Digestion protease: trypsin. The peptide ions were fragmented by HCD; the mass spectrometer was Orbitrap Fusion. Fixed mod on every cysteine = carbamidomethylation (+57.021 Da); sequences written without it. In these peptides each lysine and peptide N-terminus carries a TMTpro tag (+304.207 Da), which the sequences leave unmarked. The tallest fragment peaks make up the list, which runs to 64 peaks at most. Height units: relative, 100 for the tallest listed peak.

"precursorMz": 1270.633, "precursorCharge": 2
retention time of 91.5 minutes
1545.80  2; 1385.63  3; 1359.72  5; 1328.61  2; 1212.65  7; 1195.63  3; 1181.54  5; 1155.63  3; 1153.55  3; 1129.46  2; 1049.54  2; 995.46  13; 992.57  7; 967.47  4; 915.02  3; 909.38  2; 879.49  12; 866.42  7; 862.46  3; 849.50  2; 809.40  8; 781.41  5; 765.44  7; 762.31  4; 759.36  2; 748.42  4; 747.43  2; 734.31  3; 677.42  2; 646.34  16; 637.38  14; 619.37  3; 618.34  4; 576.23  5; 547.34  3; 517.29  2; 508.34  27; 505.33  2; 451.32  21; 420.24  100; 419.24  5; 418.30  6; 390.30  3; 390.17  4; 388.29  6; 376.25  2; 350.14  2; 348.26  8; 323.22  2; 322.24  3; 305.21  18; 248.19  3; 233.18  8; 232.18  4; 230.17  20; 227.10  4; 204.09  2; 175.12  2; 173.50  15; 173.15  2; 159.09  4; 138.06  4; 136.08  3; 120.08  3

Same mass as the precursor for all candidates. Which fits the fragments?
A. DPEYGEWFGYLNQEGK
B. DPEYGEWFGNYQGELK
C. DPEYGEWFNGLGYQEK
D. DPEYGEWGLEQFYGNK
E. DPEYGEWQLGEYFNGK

DPEYGEWFGYLNQEGK, candidate A.

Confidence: 99%
Assignments:
120.08: Imm-F
136.08: Imm-Y
159.09: Imm-W
227.10: internal PE
305.21: cleaved tag
350.14: internal EYG
390.17: internal PEY
420.24: b1
451.32: y1
508.34: y2
517.29: b2
576.23: internal PEYGE
618.34: a3
619.37: y3-H2O
637.38: y3
646.34: b3
747.43: y4-H2O
748.42: y4-NH3
762.31: internal PEYGEW
765.44: y4
781.41: a4
809.40: b4
862.46: y5-NH3
866.42: b5
879.49: y5
967.47: a6
992.57: y6
995.46: b6
1153.55: a7
1155.63: y7
1181.54: b7
1195.63: y8-NH3
1212.65: y8
1328.61: b8
1359.72: y9
1385.63: b9
1545.80: y10